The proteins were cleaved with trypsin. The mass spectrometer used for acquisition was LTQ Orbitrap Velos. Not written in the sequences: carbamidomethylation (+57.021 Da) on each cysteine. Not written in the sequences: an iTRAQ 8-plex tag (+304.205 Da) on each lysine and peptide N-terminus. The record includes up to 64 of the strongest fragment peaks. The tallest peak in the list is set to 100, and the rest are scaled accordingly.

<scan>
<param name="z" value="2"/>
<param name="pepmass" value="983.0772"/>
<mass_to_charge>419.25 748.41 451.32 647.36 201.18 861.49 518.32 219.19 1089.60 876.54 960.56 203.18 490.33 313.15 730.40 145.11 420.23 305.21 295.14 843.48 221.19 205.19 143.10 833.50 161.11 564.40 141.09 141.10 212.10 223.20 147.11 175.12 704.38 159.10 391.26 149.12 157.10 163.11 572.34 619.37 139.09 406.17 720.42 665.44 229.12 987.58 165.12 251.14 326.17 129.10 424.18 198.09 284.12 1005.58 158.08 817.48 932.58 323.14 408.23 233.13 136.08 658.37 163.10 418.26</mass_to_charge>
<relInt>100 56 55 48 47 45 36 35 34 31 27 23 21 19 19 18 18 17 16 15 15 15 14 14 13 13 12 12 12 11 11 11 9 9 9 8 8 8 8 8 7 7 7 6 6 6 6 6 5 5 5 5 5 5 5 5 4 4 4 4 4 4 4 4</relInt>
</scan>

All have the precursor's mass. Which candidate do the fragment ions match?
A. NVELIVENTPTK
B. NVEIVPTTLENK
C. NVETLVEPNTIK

It's C: NVETLVEPNTIK. Count the b and y ions that match: 4 for A, 4 for B and 12 for C.

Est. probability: 99%
Fragment assignments: [(212.10, "internal PN"), (229.12, "internal VE"), (295.14, "internal PNT-H2O"), (305.21, "cleaved tag"), (313.15, "internal PNT"), (326.17, "internal VEP"), (391.26, "a1"), (419.25, "b1"), (451.32, "y1"), (490.33, "a2"), (518.32, "b2"), (564.40, "y2"), (619.37, "a3"), (647.36, "b3"), (665.44, "y3"), (720.42, "a4"), (730.40, "b4-H2O"), (748.41, "b4"), (833.50, "a5"), (843.48, "b5-H2O"), (861.49, "b5"), (876.54, "y5"), (960.56, "b6"), (987.58, "y6-H2O"), (1005.58, "y6"), (1089.60, "b7")]